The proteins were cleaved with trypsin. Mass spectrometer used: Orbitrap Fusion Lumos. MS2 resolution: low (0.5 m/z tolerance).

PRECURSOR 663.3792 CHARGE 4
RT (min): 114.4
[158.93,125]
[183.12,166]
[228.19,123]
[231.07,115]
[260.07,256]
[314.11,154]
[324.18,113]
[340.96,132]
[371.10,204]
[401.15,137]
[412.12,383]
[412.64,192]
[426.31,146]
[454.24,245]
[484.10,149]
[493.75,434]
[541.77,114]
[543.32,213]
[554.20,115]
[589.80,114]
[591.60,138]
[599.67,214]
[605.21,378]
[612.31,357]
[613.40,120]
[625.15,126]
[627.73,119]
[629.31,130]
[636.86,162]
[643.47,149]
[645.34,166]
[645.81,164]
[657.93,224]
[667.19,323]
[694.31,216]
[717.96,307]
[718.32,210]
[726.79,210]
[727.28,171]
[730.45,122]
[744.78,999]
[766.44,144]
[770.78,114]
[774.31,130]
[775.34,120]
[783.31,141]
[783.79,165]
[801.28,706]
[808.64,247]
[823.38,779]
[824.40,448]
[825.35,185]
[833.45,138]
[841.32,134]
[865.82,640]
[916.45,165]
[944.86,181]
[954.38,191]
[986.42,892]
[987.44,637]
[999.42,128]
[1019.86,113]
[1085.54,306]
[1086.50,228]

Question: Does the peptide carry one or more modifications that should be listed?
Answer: No, there is none to report.

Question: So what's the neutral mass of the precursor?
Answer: 2649.488 Da, which is the difference m/z − 1.00728 multiplied by 4.

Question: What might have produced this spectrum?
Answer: KVIISAPGGKDVDATIVYGVNHGVLK
ID confidence: 0.99

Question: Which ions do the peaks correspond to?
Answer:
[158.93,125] ?
[183.12,166] ?
[228.19,123] ?
[231.07,115] ?
[260.07,256] y2
[314.11,154] ?
[324.18,113] b3-NH3
[340.96,132] ?
[371.10,204] ?
[401.15,137] ?
[412.12,383] b9²⁺ or y8²⁺
[412.64,192] ?
[426.31,146] ?
[454.24,245] b4
[484.10,149] ?
[493.75,434] y9²⁺
[541.77,114] ?
[543.32,213] y10²⁺
[554.20,115] ?
[589.80,114] ?
[591.60,138] ?
[599.67,214] ?
[605.21,378] ?
[612.31,357] b6
[613.40,120] b6 M+1
[625.15,126] ?
[627.73,119] ?
[629.31,130] ?
[636.86,162] ?
[643.47,149] ?
[645.34,166] ?
[645.81,164] ?
[657.93,224] ?
[667.19,323] y6
[694.31,216] ?
[717.96,307] b15-H2O²⁺
[718.32,210] ?
[726.79,210] b15²⁺
[727.28,171] ?
[730.45,122] ?
[744.78,999] ?
[766.44,144] y7 or b8
[770.78,114] ?
[774.31,130] b16-H2O²⁺
[775.34,120] ?
[783.31,141] b16²⁺
[783.79,165] ?
[801.28,706] ?
[808.64,247] y24³⁺
[823.38,779] y8 or b9
[824.40,448] ?
[825.35,185] ?
[833.45,138] ?
[841.32,134] ?
[865.82,640] ?
[916.45,165] ?
[944.86,181] ?
[954.38,191] ?
[986.42,892] y9
[987.44,637] y9 M+1
[999.42,128] ?
[1019.86,113] y20²⁺
[1085.54,306] y10
[1086.50,228] y10 M+1

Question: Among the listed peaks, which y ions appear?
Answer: y2, y6, y9, y10, y20 and y24.

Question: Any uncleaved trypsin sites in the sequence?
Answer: After K1 and K10; 2 in total.